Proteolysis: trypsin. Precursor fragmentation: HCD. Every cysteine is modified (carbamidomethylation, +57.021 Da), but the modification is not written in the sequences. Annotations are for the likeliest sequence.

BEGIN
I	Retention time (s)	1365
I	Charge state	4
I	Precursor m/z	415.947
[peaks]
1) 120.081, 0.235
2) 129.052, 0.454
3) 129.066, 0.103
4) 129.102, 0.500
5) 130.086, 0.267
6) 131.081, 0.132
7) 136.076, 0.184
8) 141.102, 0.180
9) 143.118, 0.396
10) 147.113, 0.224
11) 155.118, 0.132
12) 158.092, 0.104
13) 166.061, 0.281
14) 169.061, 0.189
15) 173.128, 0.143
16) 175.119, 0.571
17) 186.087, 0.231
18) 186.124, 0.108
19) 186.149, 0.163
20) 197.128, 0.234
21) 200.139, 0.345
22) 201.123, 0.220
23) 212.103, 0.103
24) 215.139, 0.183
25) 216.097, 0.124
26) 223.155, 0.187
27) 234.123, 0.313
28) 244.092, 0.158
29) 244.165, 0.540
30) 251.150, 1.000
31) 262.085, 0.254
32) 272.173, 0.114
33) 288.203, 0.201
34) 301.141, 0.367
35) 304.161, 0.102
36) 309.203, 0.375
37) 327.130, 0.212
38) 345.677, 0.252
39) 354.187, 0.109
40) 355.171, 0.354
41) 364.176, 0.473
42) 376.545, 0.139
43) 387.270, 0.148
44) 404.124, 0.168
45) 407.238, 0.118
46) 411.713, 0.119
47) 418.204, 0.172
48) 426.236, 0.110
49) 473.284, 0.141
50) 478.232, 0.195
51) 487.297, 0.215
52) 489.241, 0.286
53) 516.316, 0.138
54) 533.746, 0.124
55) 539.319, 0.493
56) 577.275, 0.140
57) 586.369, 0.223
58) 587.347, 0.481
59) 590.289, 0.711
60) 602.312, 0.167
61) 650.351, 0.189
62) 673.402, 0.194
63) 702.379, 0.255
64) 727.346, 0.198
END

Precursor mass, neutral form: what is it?
In daltons, 1659.759, from (m/z − 1.00728) × 4.

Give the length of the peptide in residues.
A total of 14 residues.

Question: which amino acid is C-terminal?
Arginine (R).

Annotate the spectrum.
175.119: y1, 304.161: y2, 418.204: y3, 489.241: y4, 590.289: y5, 727.346: y6, 364.176: y6²⁺, 478.232: y8²⁺, 251.150: b2, 577.275: b5, 158.092: y1-NH3, 355.171: y6-H2O²⁺, 411.713: y7-H2O²⁺, 533.746: y9-H2O²⁺, 223.155: a2, 327.130: internal PND

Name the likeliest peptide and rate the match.
LHPNDEDIHTANER
Conf.: very strong, 99%

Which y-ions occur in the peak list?
y1, y2, y3, y4, y5, y6 and y8.

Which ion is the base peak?
The peak at m/z 251.150 belongs to b2, i.e. the first 2 residues (LH), charge 1+.

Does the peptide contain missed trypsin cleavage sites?
Zero.

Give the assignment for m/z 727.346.
Peak m/z 727.346 -> y6: the last 6 residues (HTANER), charge 1+.